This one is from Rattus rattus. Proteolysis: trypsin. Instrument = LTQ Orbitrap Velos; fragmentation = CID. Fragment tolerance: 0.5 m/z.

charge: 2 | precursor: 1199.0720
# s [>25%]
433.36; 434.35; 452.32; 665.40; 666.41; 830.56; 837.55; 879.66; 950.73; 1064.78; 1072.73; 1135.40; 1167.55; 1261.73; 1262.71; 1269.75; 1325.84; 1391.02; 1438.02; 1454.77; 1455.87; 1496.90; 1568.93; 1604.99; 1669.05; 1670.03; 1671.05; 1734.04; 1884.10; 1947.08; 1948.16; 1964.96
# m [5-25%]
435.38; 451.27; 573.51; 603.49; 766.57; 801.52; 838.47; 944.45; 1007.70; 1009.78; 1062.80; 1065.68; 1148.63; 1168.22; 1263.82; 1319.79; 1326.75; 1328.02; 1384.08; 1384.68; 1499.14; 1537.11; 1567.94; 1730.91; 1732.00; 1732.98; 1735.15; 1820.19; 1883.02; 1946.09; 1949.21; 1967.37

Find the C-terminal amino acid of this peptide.
Residue: arginine (R).

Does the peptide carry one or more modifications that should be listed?
Yes. The peptide carries the following: an iTRAQ 8-plex tag on the N-terminus, oxidation on M1 and oxidation on M8.

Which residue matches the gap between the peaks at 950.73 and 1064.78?
The interval measures 114.05 and matches asparagine (N), residue mass 114.04.

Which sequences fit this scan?
(itraq8)-M(ox)SQYLENM(ox)NIGDTIEFR
Conf.: firm, 99%
Other possibilities: none

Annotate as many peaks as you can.
451.27 -> y3, 665.40 -> y5, 837.55 -> y7, 950.73 -> y8, 1064.78 -> y9, 1325.84 -> y11, 1454.77 -> y12, 1567.94 -> y13, 1730.91 -> y14, 1946.09 -> y16, 452.32 -> b1, 830.56 -> b4, 1072.73 -> b6, 1947.08 -> b14, 838.47 -> y7+i, 1065.68 -> y9+i, 1326.75 -> y11+i, 1732.00 -> y14+i, 1948.16 -> b14+i

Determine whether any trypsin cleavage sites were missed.
None were missed.

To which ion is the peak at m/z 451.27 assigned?
The peak at m/z 451.27 is y3: the last 3 residues (EFR), charge 1+.

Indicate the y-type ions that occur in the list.
y3, y5, y7, y8, y9, y11, y12, y13, y14 and y16.

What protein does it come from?
NADH-cytochrome b5 reductase 3 (Cyb5r3, P20070, Rattus norvegicus), residues 127 to 143.